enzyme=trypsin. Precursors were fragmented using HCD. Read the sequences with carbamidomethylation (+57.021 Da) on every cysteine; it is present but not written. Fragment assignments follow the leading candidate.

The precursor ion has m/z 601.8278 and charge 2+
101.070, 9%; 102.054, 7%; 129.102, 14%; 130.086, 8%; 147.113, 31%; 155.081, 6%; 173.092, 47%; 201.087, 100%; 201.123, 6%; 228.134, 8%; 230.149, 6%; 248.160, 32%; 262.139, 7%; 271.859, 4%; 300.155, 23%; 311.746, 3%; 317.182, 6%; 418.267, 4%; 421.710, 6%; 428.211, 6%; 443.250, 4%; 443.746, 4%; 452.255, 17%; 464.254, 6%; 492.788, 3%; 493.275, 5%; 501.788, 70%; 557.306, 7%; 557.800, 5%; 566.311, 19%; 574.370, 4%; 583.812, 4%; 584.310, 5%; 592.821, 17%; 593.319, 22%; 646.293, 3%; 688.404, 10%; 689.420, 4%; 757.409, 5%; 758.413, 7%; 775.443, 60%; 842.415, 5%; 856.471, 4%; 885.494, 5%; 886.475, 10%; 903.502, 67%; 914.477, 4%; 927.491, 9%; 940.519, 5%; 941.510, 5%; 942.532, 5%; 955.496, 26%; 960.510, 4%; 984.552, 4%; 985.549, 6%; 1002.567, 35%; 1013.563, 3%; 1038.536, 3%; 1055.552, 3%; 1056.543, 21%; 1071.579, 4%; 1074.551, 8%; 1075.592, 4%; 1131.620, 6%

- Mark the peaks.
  {"147.113": "y1 +K", "248.160": "y2 +T", "418.267": "y4 +GL", "574.370": "y5 +R", "688.404": "y6 +N", "775.443": "y7 +S", "903.502": "y8 +Q", "452.255": "y8^2", "1002.567": "y9 +V", "501.788": "y9^2", "1131.620": "y10 +E", "566.311": "y10^2", "201.087": "b2 +AE", "300.155": "b3 +V", "428.211": "b4 +Q", "842.415": "b8", "421.710": "b8^2", "955.496": "b9 +L", "1056.543": "b10 +T", "129.102": "y1-18", "130.086": "y1-17", "230.149": "y2-18", "758.413": "y7-17", "885.494": "y8-18", "886.475": "y8-17", "443.250": "y8-18^2", "443.746": "y8-17^2", "984.552": "y9-18", "985.549": "y9-17", "492.788": "y9-18^2", "493.275": "y9-17^2", "557.306": "y10-18^2", "557.800": "y10-17^2", "1038.536": "b10-18", "173.092": "a2", "592.821": "prec-18^2", "593.319": "prec-17^2", "228.134": "VQ internal", "101.070": "imm Q", "102.054": "imm E"}

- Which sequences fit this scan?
  1. AEVQSNRGLTK 0.99

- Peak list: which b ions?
  b2, b3, b4, b8, b9 and b10.